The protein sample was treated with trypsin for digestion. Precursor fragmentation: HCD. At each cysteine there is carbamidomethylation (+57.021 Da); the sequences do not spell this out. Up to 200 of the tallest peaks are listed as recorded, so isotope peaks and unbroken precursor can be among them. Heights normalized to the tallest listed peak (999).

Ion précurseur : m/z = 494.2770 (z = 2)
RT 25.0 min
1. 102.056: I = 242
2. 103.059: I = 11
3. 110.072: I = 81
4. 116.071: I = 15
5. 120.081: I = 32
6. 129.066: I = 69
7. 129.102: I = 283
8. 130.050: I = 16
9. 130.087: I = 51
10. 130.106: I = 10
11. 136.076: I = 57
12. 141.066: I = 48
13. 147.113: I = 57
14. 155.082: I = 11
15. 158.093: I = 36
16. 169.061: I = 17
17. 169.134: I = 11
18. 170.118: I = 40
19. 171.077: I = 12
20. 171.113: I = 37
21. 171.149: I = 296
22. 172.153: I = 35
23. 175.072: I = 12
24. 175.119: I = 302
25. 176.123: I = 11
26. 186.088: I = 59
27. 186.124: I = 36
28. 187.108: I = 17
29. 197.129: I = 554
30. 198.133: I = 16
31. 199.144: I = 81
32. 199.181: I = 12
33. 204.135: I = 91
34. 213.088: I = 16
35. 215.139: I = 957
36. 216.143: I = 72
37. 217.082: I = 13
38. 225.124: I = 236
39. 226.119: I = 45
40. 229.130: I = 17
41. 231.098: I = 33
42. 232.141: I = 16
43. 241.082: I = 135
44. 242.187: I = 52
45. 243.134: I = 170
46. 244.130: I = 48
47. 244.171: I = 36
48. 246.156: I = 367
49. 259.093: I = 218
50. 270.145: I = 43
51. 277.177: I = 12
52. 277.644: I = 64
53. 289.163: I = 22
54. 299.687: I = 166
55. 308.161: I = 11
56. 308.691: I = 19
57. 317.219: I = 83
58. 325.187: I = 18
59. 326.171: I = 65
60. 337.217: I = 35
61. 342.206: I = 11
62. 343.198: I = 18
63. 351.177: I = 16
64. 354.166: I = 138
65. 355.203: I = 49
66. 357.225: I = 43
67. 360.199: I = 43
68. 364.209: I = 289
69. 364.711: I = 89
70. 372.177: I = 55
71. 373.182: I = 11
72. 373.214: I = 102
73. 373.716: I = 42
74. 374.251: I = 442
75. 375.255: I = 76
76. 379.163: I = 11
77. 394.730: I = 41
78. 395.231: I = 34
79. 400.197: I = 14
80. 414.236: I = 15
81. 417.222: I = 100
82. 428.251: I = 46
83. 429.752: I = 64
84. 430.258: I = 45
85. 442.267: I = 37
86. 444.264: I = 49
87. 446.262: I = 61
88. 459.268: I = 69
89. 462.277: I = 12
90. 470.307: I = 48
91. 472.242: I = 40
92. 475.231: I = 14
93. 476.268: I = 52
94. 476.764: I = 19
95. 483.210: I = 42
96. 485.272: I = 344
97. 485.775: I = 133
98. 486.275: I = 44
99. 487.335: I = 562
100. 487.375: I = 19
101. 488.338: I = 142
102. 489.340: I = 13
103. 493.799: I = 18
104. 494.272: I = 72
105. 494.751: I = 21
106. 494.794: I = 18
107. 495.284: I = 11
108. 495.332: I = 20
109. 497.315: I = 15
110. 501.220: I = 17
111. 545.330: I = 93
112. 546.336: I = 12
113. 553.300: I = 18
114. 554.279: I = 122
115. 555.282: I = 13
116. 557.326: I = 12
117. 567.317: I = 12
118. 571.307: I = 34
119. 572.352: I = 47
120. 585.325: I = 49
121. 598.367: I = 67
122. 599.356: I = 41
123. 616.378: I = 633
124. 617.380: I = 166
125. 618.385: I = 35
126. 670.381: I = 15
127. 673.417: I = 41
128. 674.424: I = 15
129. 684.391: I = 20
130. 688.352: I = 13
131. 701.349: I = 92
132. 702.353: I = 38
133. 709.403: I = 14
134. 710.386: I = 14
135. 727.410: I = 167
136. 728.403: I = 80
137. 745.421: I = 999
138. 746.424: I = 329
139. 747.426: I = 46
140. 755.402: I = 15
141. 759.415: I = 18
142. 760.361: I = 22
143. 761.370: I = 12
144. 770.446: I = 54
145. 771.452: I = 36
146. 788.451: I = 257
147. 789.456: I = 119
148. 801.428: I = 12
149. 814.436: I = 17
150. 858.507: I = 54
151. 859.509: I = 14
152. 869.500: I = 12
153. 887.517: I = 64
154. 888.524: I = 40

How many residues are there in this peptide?
Residue count: 8.

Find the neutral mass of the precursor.
The m/z less the proton mass (1.00728), all multiplied by 2, is 986.539 Da.

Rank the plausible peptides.
1) ELEELKAR (confidence 99%)

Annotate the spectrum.
102.06 (a1), 103.06 (a1 M+1), 158.09 (y1-17), 175.12 (y1), 176.12 (y1 M+1), 215.14 (a2), 216.14 (a2 M+1), 225.12 (b2-18), 229.13 (y2-17), 231.10 (internal EE-28), 241.08 (internal EE-18), 242.19 (internal LK), 243.13 (b2), 244.17 (y4^2), 246.16 (y2), 259.09 (internal EE), 299.69 (y5-18^2), 308.69 (y5^2), 354.17 (b3-18), 357.23 (y3-17), 364.21 (y6-18^2), 364.71 (y6-18^2 M+1), 372.18 (b3), 373.18 (b3 M+1), 373.21 (y6^2), 373.72 (y6^2 M+1), 374.25 (y3), 375.26 (y3 M+1), 429.75 (y7^2), 430.26 (y7^2 M+1), 442.27 (internal ELKA), 470.31 (y4-17), 483.21 (b4-18), 485.27 (prec-18^2), 485.78 (prec-18^2 M+1), 486.28 (prec-18^2 M+2), 487.34 (y4), 488.34 (y4 M+1), 489.34 (y4 M+2), 501.22 (b4), 598.37 (y5-18), 599.36 (y5-17), 616.38 (y5), 617.38 (y5 M+1), 618.39 (y5 M+2), 727.41 (y6-18), 745.42 (y6), 746.42 (y6 M+1), 747.43 (y6 M+2), 858.51 (y7), 859.51 (y7 M+1)
Apparently also in the isolation window: SSLFHQGGR, 2+, precursor 494.75. Ions: 175.07 (b2), 232.14 (y2), 289.16 (y3), 417.22 (y4), 554.28 (y5), 701.35 (y6), 814.44 (y7)